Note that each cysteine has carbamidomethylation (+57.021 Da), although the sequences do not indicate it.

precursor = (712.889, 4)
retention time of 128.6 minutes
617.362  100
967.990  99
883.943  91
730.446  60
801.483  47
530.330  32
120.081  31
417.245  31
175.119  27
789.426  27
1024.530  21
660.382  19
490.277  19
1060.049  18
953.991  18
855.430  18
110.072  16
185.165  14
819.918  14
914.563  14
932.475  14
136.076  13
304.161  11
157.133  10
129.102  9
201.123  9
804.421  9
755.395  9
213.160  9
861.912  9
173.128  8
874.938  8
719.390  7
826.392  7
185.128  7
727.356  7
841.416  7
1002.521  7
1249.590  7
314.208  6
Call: LVTFLQHQQREEEAGPALALSLIER
ID confidence: 0.99
Mods: none | Calculated mass: 2847.5243 Da | Intensity explained: 82% | Cleavages seen: 15 of 24 | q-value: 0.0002 | Precursor neutral mass: 2847.527 Da
Annotated peaks: 617.362 y(5) | 967.990 b(17)++ | 883.943 b(15)++ | 730.446 y(6) | 801.483 y(7) | 530.330 y(4) | 120.081 Imm-F | 417.245 y(3) | 175.119 y(1) | 1024.530 b(18)++ | 1060.049 b(19)++ | 855.430 b(14)++ | 110.072 Imm-H | 185.165 a(2) | 819.918 b(13)++ | 914.563 y(8) | 932.475 b(16)++ | 304.161 y(2) | 157.133 internal AL-CO | 201.123 internal VT | 755.395 b(12)++ | 213.160 b(2) | 173.128 internal VT-CO | 874.938 b(15)-H2O++ | 185.128 internal AL | 314.208 b(3)

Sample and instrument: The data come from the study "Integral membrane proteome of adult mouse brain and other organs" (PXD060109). The sample was taken from Mus musculus. Conditions of this sample: genotype: wild type; material: intestine; extract: integral membrane fraction (carbonate-extracted); time: adult. The enzyme used for digestion was trypsin.